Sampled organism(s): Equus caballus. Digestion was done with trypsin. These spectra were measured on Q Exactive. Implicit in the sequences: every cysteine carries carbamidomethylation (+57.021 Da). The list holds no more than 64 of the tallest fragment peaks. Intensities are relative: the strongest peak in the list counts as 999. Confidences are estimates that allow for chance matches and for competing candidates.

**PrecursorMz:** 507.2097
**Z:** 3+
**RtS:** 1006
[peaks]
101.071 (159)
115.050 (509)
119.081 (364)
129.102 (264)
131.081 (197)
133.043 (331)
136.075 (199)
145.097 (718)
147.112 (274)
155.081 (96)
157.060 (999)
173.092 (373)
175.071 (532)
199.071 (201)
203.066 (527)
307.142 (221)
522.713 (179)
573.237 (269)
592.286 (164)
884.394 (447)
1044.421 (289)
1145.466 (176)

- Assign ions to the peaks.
  y1 +K at 147.112, y2 +C at 307.142, y4 +RE at 592.286, y6 +YE at 884.394, y7 +C at 1044.421, y7(2+) at 522.713, y8 +T at 1145.466, y8(2+) at 573.237, b2 +SD at 203.066, y1-H2O at 129.102, a2 at 175.071, internal TA-CO at 145.097, internal TA-H2O at 155.081, internal TA at 173.092, immonium C(cam) at 133.043, immonium Y at 136.075

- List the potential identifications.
  SDTATCYERECK 99%

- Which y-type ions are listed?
  y1, y2, y4, y6, y7 and y8.

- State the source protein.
  Complement factor H (CFH, F7E3H8), residues 567 to 578.